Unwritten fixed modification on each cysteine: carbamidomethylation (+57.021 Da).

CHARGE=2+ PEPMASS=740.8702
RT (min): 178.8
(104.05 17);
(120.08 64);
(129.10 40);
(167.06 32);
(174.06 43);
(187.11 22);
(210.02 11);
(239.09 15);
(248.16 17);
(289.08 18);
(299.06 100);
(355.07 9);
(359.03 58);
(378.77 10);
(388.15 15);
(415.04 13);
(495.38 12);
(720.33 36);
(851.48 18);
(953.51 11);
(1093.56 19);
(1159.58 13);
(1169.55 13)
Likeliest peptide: (ac)-MDVNQFTELITK
Estimated confidence: 90%
Chemical formula: C65H105N15O22S
Calculated mass: 1479.7279 Da
Precursor mass error: -1.4 ppm
Backbone bonds with an ion: 5 of 11
From protein: Importin N-terminal domain-containing protein (imb-3, Q9N5V3)
Position in protein: 1-12
Organism: Caenorhabditis elegans
Observed mass: 1479.726 Da
Residues whose order the peaks leave open: N4-Q5, F6-I10, T11-K12
Peak annotations: 248.16: y(2) +TK, 851.48: y(7), 174.06: b(1) +(ac)-M, 289.08: b(2) +D, 388.15: b(3) +V, 129.10: y(1)-H2O, 104.05: imm(M), 120.08: imm(F)

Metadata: Source organism: Caenorhabditis elegans. Protease used: trypsin. Source instrument: Q Exactive.